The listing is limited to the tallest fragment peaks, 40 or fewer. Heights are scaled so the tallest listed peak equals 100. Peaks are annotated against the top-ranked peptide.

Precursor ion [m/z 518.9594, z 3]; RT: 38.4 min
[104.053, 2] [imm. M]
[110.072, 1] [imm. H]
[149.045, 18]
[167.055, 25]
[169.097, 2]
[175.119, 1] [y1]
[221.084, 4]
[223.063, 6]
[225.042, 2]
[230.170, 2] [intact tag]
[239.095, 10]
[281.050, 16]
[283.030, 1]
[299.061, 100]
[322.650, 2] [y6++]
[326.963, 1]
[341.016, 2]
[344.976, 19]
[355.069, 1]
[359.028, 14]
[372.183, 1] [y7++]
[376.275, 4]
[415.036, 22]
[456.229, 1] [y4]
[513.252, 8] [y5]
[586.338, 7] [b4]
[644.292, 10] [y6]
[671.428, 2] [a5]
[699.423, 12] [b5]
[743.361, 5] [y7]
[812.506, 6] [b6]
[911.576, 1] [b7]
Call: (+229.16)-LDAGLIVMGSHGR (99%)
Modified residues: a TMT 6/10/11-plex tag on the N-terminus
Formula: C64[13C]4H116N19[15N]O19S
Calculated mass: 1553.8551 Da
Precursor error: +0.8 ppm
Backbone bonds with an ion: 7 of 12
Observed mass: 1553.856 Da
Order not shown by the fragments: L1-G4, S10-G12

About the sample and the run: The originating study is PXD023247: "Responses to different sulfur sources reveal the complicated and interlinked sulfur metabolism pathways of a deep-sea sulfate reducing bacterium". In terms of species, the sample is from Oceanidesulfovibrio marinus. Sample details: run type: fraction series; strain: CS1; material: cells. The digesting enzyme was trypsin. These are HCD spectra acquired on Q Exactive Plus.